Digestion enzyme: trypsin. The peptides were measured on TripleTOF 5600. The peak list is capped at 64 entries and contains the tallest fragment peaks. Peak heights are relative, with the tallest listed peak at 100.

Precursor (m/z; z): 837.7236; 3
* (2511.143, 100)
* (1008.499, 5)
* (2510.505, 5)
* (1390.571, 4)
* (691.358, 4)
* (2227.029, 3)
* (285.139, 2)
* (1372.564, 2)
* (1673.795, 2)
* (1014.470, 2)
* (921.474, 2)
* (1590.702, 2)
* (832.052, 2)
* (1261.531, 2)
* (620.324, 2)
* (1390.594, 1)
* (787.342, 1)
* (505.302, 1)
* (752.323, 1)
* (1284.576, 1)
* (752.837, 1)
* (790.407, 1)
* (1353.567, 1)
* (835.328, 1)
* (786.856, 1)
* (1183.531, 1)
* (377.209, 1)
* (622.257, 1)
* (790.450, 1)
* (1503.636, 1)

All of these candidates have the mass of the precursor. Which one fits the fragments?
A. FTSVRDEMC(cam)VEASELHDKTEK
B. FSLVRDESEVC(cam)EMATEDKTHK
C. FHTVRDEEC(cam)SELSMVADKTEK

C, i.e. FHTVRDEEC(cam)SELSMVADKTEK. Counting the matched b and y ions gives 3 for A, 0 for B and 14 for C.

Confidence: confident
Peak labels: {"p": 2511.143, "y9": 1008.499, "b11": 1390.571, "y6": 691.358, "y19": 2227.029, "b2": 285.139, "b11-18": 1372.564, "b8": 1014.470, "y8": 921.474, "b13": 1590.702, "p-17^3": 832.052, "b10": 1261.531, "y5": 620.324, "b13-17^2": 787.342, "y4": 505.302, "b12^2": 752.323, "b13-18^2": 786.856, "y3": 377.209, "b10-18^2": 622.257, "b12": 1503.636}